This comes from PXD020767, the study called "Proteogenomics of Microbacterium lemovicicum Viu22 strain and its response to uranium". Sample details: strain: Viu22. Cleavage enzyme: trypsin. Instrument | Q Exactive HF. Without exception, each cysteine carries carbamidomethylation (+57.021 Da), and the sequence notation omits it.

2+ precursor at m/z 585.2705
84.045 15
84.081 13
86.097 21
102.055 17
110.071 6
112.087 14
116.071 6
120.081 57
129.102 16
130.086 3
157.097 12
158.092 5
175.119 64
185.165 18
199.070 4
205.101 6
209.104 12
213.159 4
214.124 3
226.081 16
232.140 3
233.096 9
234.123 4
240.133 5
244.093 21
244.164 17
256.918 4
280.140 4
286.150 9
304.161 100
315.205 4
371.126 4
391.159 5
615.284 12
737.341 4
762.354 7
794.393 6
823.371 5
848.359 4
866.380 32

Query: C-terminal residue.
That is arginine (R).

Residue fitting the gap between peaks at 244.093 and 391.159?
The two peaks differ by 147.066; this matches phenylalanine (F), residue mass 147.068.

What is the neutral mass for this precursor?
1168.526 Da, found by subtracting 1.00728 from the m/z and multiplying the difference by 2.

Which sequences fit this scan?
  ENFFGRDER: 0.98

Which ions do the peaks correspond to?
m/z 84.045: imm. E-H2O
m/z 102.055: a1
m/z 112.087: imm. R-NH3
m/z 120.081: imm. F
m/z 158.092: y1-NH3
m/z 175.119: y1
m/z 226.081: b2-H2O
m/z 244.093: b2
m/z 286.150: y2-H2O
m/z 304.161: y2
m/z 391.159: b3
m/z 615.284: y5-NH3
m/z 762.354: y6-NH3
m/z 866.380: b7

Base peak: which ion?
At m/z 304.161 the ion is y2, which denotes the last 2 residues (ER), charge 1+.